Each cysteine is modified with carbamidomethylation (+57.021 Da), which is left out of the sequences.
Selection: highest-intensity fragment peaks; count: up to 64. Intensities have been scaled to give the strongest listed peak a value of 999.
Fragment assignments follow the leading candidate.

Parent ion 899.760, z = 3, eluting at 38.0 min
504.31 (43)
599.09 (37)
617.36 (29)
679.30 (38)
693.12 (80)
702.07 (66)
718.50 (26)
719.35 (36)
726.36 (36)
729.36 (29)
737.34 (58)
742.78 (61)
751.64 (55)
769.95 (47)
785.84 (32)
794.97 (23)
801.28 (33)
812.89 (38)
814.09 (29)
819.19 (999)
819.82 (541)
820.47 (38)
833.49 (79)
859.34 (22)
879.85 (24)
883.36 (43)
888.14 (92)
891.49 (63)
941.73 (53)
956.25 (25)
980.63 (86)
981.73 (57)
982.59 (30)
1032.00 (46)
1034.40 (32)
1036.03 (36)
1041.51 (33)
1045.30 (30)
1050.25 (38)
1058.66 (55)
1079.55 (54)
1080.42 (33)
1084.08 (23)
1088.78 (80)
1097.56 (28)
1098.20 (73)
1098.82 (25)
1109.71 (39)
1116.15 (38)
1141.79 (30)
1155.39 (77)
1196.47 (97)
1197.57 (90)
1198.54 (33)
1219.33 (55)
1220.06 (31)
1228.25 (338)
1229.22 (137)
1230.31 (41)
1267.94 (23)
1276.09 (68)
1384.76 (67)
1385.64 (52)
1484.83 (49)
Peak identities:
504.31,y4
617.36,y5
718.50,y6
833.49,y7
980.63,y8
1109.71,y9
1196.47,y10
769.95,y13(2+)
1058.66,y18(2+)
1228.25,y21(2+)
819.19,y21(3+)
941.73,b8
702.07,b12(2+)
751.64,b13(2+)
794.97,b14(2+)
693.12,b12-H2O(2+)
1088.78,b9 or b19-H2O(2+)
981.73,y8 13C
1197.57,y10 13C
Peptide matches: {"ELPEIDDEFAKDVSEFDTLDELK": 0.99}
PTMs: none | Molecular formula: C119H181N25O46 | Calculated monoisotopic mass: 2696.2593 Da | Matched intensity: 49% | Bonds covered: 12 of 22 | Source protein: Trigger factor (tig, A0ABT5UNS9) | Residues: 246-268 | Taxon: Eubacterium limosum | Order taken from the database: E1-L2, P3-I5, D6-E8, F9-A10, K11-D12, D20-K23

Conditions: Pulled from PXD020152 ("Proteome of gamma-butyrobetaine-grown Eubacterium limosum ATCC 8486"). Derived from Eubacterium limosum. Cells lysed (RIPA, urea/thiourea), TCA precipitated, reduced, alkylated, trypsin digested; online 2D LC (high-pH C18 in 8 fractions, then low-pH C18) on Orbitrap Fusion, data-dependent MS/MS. Conditions of this sample: strain: ATCC 8486; genome: CP019962.1; material: cells; treatment: gamma-butyrobetaine as growth substrate; dose: 50 mM; medium: defined anaerobic low salt medium. The proteins underwent trypsin digestion. MS instrument: Orbitrap Fusion. MS2 resolution: low (0.5 m/z tolerance).